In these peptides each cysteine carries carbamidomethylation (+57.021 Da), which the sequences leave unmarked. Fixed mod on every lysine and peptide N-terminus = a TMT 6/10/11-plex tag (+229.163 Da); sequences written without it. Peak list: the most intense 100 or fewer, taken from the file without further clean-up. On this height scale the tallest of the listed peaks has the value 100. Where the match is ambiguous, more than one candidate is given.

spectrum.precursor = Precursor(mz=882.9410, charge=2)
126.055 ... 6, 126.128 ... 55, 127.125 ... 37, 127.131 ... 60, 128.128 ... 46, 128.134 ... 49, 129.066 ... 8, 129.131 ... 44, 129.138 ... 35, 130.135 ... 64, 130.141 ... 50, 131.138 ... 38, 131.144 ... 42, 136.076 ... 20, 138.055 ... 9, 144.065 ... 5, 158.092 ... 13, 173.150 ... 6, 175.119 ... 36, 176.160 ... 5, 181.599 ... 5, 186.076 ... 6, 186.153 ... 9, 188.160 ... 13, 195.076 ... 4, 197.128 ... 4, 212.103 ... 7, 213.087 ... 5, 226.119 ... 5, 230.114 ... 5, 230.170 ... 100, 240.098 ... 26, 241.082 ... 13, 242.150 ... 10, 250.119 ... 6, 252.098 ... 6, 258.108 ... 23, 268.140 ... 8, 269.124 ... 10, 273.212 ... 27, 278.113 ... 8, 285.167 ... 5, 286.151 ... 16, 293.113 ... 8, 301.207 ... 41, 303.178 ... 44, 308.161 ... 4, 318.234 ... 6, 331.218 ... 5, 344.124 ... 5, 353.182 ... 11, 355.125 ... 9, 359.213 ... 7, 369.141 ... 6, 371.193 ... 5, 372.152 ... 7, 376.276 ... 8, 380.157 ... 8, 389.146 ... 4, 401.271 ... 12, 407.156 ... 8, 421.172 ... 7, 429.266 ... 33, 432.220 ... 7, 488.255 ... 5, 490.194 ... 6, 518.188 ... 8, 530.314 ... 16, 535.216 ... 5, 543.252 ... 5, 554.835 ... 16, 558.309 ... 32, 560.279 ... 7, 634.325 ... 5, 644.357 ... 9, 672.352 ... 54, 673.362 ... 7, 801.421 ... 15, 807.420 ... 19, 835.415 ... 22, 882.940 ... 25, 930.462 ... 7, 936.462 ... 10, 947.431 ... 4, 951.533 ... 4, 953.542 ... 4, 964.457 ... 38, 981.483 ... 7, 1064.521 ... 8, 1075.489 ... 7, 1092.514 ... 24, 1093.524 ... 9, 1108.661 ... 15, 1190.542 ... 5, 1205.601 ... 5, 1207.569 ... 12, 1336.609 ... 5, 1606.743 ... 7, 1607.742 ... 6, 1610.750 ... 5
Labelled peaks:
175.119  y1 +R
303.178  y2 +Q
432.220  y3 +E
560.279  y4 +Q
801.421  y6 +QL
930.462  y7 +E
1207.569  y9 +NY
1336.609  y10 +E
301.207  b1 +A
429.266  b2 +Q
558.309  b3 +E
672.352  b4 +N
835.415  b5 +Y
964.457  b6 +E
1092.514  b7 +Q
1205.601  b8 +L
158.092  y1-NH3
285.167  y2-H2O
286.151  y2-NH3
543.252  y4-NH3
1190.542  y9-NH3
947.431  b6-NH3
1075.489  b7-NH3
273.212  a1
401.271  a2
530.314  a3
644.357  a4
807.420  a5
936.462  a6
1064.521  a7
882.940  prec^2
230.114  internal QE-CO
240.098  internal QE-H2O
242.150  internal QL
250.119  internal NY-CO
258.108  internal QE
278.113  internal NY
293.113  internal YE
353.182  internal EQL-H2O
371.193  internal EQL
372.152  internal QEN
389.146  internal ENY-H2O
407.156  internal ENY
421.172  internal YEQ
535.216  internal QENY
136.076  immonium Y
230.170  whole tag
126.128  tag reporter
127.125  tag reporter
127.131  tag reporter
128.128  tag reporter
128.134  tag reporter
129.131  tag reporter
129.138  tag reporter
130.135  tag reporter
130.141  tag reporter
131.138  tag reporter
131.144  tag reporter
1093.524  b7 M+1
Call: AQENYEQLQEQR (very high)
Calculated monoisotopic mass: 1763.8641 Da; Explained intensity: 82%; Bond coverage: 11 of 11; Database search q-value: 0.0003; Neutral mass: 1763.867 Da; Stretches of unproven order: none

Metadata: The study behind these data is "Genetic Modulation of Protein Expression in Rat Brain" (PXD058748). This one is from Rattus norvegicus. The sample: material: whole brain. Digestion: trypsin. Fragmentation by HCD; spectra measured on Orbitrap Fusion.